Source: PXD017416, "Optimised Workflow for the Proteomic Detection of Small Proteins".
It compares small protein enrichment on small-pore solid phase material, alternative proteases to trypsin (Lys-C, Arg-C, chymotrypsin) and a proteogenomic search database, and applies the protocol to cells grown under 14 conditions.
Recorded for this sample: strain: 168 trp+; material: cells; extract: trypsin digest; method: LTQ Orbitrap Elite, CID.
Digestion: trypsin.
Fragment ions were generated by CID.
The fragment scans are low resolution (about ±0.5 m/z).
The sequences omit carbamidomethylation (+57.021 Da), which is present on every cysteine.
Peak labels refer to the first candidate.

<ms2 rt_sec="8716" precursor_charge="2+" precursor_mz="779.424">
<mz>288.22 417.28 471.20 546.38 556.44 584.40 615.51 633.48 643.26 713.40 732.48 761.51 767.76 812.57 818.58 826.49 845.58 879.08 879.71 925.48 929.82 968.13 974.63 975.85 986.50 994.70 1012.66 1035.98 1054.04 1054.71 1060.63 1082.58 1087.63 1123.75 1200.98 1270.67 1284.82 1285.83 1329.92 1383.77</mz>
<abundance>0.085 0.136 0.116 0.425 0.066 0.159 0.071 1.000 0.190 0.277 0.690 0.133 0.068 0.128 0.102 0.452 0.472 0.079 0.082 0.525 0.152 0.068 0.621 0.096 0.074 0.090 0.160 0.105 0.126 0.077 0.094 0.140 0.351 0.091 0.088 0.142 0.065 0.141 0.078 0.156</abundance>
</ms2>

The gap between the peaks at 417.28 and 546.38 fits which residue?
The separation is 129.10, consistent with glutamate (E) at residue mass 129.04.

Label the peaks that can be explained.
288.22 = y2, 417.28 = y3, 546.38 = y4, 633.48 = y5, 732.48 = y6, 845.58 = y7, 974.63 = y8, 1087.63 = y9, 1329.92 = y11, 471.20 = b4, 584.40 = b5, 713.40 = b6, 826.49 = b7, 925.48 = b8, 1012.66 = b9, 1270.67 = b11, 1383.77 = b12, 615.51 = y5-18, 994.70 = b9-18, 1123.75 = b10-18, 556.44 = a5

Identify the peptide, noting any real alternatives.
VEEILEIVSEELR
Reliability: very strong, 99%

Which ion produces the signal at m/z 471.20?
The peak at m/z 471.20 is the ion b4, which here means the first 4 residues (VEEI), charge 1+.

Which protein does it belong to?
Cell division protein FtsA (ftsA, P28264), residues 299 to 311.

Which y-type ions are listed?
y2, y3, y4, y5, y6, y7, y8, y9 and y11.